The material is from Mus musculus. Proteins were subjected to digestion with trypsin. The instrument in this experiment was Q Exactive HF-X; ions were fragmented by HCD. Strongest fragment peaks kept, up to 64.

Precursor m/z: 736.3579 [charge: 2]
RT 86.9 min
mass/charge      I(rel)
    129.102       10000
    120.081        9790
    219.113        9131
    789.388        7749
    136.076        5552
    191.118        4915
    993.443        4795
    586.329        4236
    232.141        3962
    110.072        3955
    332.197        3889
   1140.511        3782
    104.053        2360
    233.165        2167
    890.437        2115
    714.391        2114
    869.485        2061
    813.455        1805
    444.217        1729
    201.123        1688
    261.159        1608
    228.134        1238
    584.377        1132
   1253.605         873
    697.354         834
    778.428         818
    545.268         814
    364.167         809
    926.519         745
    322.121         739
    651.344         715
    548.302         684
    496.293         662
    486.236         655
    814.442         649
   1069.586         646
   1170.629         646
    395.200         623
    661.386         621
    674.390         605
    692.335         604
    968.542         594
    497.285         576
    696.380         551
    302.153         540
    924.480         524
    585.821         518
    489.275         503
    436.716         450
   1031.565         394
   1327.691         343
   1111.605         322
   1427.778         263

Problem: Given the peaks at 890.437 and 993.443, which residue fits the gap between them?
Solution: Measured gap 103.006 versus residue mass 103.009: a match to cysteine (C).

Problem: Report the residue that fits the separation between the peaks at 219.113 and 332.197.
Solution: The distance between the peaks is 113.084, which fits the residue mass of leucine or isoleucine (L/I), 113.084.

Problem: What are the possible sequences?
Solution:
  AFLFCTPFTPDGR (confident, 99%)

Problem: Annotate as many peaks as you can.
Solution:
- 120.08: immonium F
- 191.12: a2
- 219.11: b2
- 232.14: y2
- 233.17: int FL-CO
- 261.16: int FL
- 332.20: b3
- 364.17: int LFC
- 395.20: y7++
- 436.72: y8-H2O++
- 444.22: y4
- 545.27: y5
- 692.34: y6
- 789.39: y7
- 890.44: y8
- 993.44: y9
- 1140.51: y10
- 1253.61: y11